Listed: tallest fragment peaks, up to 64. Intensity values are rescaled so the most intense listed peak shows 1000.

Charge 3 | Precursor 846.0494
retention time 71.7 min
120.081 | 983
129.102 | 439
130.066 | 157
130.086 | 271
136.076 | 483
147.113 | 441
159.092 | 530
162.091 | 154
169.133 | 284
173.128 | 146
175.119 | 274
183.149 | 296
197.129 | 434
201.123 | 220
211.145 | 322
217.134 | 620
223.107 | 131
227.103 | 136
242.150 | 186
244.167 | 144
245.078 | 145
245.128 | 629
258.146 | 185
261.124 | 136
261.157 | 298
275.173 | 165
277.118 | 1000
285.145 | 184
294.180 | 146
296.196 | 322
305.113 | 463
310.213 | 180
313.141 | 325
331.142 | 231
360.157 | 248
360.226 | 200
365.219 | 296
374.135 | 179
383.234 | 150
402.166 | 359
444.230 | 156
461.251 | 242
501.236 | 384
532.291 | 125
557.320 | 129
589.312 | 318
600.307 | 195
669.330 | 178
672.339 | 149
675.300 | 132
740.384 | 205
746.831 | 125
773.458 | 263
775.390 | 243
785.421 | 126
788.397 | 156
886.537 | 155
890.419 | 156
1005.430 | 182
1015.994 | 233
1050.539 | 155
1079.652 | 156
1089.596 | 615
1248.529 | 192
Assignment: [+26.0157]-DYPVVSIEDPFDQDDWGAWQK
How sure: good
Alternative assignments: none found
Mods: an acetaldehyde adduct on the N-terminus
Share of listed intensity explained: 63%
Backbone bonds with an ion: 14 of 20
Species: Homo sapiens
Order not shown by the fragments: D1-Y2, S6-D9, P10-F11, D12-Q13
Fragment matches: {"120.081": "imm. F", "129.102": "y1-H2O", "130.086": "y1-NH3", "136.076": "imm. Y", "147.113": "y1", "159.092": "imm. W", "169.133": "internal PV-CO", "173.128": "internal SI-CO", "197.129": "internal PV", "201.123": "internal SI", "217.134": "internal PF-CO", "245.078": "internal ED", "245.128": "internal PF", "258.146": "y2-NH3", "261.124": "internal YP", "275.173": "y2", "277.118": "a2", "296.196": "internal PVV", "305.113": "b2", "360.157": "internal DPF", "402.166": "b3", "444.230": "y3-NH3", "461.251": "y3", "501.236": "b4", "532.291": "y4", "589.312": "y5", "600.307": "b5", "669.330": "b6-H2O", "746.831": "y12++", "775.390": "y6", "890.419": "y7", "1005.430": "y8", "1248.529": "y10"}

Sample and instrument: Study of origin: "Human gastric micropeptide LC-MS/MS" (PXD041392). Species of origin: Homo sapiens. The sample: extract: 3-10 kDa ultrafiltration fraction. The digestion used trypsin. Note that the data were acquired on Orbitrap Fusion Lumos with HCD fragmentation.